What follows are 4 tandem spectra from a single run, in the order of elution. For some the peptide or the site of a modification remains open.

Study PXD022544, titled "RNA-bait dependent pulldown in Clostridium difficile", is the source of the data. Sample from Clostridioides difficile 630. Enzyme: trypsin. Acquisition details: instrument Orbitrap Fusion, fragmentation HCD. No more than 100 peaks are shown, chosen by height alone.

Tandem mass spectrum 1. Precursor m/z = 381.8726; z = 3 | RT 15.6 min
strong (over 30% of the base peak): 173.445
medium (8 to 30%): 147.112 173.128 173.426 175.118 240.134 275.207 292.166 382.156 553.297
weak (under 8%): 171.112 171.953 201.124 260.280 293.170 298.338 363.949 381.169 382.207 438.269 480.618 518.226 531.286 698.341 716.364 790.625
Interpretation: AVEKYDYKK (0.98)
Monoisotopic mass: 1142.5972 Da
Observed mass: 1142.596 Da
Marked peaks: 147.112 [y1] | 171.112 [b2] | 275.207 [y2] | 438.269 [y3] | 553.297 [y4] | 698.341 [y5-H2O] | 716.364 [y5]

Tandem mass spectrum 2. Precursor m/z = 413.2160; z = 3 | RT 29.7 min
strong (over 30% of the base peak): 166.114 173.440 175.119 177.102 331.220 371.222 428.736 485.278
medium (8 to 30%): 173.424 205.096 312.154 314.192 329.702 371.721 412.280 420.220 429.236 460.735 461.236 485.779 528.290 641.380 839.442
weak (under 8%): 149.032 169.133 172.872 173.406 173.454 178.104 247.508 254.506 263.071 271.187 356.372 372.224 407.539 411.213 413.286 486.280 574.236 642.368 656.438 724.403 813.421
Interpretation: GFIDM[+15.9949]IVDRR (0.65); else something unlisted (0.35)
Observed mass: 1236.626 Da
Marked peaks: 166.114 [y2²⁺] | 175.119 [y1] | 177.102 [a2] | 178.104 [a2 13C] | 205.096 [b2] | 263.071 [internal DM[+15.9949]] | 314.192 [y2-NH3] | 329.702 [y5²⁺] | 331.220 [y2] | 407.539 [prec-NH3³⁺] | 428.736 [y7-CH4SO²⁺] | 429.236 [y7-CH4SO²⁺ 13C] | 460.735 [y7²⁺] | 461.236 [y7²⁺ 13C] | 528.290 [y4-NH3] | 641.380 [y5-NH3]

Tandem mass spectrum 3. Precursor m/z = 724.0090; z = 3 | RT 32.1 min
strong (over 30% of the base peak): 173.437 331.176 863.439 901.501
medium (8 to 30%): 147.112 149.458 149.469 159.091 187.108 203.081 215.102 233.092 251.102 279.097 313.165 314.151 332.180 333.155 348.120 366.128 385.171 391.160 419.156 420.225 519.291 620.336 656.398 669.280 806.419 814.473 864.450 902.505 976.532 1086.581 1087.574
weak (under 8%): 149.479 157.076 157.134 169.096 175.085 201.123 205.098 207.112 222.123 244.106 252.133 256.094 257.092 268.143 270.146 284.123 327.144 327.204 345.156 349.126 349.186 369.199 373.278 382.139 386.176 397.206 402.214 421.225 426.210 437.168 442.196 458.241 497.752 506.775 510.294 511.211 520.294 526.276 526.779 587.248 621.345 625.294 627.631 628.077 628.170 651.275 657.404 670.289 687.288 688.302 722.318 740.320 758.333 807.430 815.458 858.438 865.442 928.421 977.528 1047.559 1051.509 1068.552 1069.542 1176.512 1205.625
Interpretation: not identified
Observed mass: 2169.005 Da

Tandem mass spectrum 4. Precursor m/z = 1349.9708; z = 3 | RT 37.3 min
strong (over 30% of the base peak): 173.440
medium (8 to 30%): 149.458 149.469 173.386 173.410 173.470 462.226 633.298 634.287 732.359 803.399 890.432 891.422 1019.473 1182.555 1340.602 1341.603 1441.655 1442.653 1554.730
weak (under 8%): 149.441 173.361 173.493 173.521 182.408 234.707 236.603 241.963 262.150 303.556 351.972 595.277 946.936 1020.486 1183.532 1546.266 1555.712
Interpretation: no confident match
Observed mass: 4046.891 Da